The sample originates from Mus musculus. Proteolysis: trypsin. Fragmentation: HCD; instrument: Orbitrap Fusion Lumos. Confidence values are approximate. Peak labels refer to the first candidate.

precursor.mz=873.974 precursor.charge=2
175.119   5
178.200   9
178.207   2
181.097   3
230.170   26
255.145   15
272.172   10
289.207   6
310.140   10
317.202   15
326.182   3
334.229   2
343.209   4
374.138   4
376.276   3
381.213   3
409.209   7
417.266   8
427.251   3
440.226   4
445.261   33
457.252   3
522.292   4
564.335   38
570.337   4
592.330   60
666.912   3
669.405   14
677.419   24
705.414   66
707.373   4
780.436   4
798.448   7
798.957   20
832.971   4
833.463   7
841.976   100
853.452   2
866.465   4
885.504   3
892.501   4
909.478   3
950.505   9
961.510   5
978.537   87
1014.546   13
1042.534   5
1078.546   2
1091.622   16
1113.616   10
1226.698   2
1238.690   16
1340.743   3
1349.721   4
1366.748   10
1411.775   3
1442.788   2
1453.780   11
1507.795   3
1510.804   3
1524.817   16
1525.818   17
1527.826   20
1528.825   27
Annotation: [(175.119, "y1 +R"), (272.172, "y2 +P"), (343.209, "y3 +A"), (457.252, "y4 +N"), (570.337, "y5 +I"), (669.405, "y6 +V"), (798.448, "y7 +E"), (1042.534, "y9 +PM(ox)"), (317.202, "b1 +(tmt)-S"), (445.261, "b2 +Q"), (592.330, "b3 +F"), (705.414, "b4 +I"), (1078.546, "b7 +PM(ox)E"), (255.145, "y2-NH3"), (326.182, "y3-NH3"), (440.226, "y4-NH3"), (780.436, "y7-H2O"), (978.537, "y9-CH4SO"), (1091.622, "y10-CH4SO"), (1238.690, "y11-CH4SO"), (1366.748, "y12-CH4SO"), (427.251, "b2-H2O"), (885.504, "b6-CH4SO"), (1014.546, "b7-CH4SO"), (1113.616, "b8-CH4SO"), (1226.698, "b9-CH4SO"), (1340.743, "b10-CH4SO"), (1411.775, "b11-CH4SO"), (289.207, "a1"), (417.266, "a2"), (564.335, "a3"), (677.419, "a4"), (841.976, "precursor-CH4SO++"), (374.138, "PM(ox)E internal"), (230.170, "cleaved tag")]
Top candidate: (tmt)-SQFIPM(ox)EVINAPR, 98%
Matched intensity: 75%
Bond coverage: 11 of 12
Protein's organism: Mus musculus
Neutral mass: 1745.933 Da
Cleavage: one end was not made by the enzyme